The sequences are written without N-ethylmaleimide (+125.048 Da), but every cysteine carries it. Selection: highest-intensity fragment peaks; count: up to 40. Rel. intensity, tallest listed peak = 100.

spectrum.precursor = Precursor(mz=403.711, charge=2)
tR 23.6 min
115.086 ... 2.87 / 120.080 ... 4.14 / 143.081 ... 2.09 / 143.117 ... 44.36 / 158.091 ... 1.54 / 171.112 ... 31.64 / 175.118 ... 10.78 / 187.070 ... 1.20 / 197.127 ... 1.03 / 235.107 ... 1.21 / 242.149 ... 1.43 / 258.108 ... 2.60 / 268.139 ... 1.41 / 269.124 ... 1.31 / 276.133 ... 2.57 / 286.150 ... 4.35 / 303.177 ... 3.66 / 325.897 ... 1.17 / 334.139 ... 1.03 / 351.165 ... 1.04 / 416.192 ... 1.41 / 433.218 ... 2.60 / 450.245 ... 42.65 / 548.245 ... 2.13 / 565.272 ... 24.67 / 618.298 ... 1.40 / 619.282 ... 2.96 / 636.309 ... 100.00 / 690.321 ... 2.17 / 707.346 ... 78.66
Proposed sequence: VAADFQR
Confidence: secure
Monoisotopic mass: 805.4083 Da
Explained intensity: 98%
Bonds covered: 6 of 6
Stretches of unproven order: none
Assignments: 175.118 is y1 | 303.177 is y2 | 450.245 is y3 | 565.272 is y4 | 636.309 is y5 | 707.346 is y6 | 171.112 is b2 | 242.149 is b3 | 158.091 is y1-NH3 | 286.150 is y2-NH3 | 433.218 is y3-NH3 | 548.245 is y4-NH3 | 618.298 is y5-H2O | 619.282 is y5-NH3 | 690.321 is y6-NH3 | 143.117 is a2 | 115.086 is int. AA-CO | 143.081 is int. AA | 187.070 is int. AD | 258.108 is int. AAD | 276.133 is int. FQ | 334.139 is int. ADF | 120.080 is imm F

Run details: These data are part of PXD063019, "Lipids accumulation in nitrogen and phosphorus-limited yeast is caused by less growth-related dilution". The study covers Yarrowia lipolytica and Rhodotorula toruloides. Sample details: strain: IFO0880; material: cells; method: label-free data-dependent acquisition, Orbitrap Fusion Lumos. The digestion used trypsin. Fragmentation by HCD.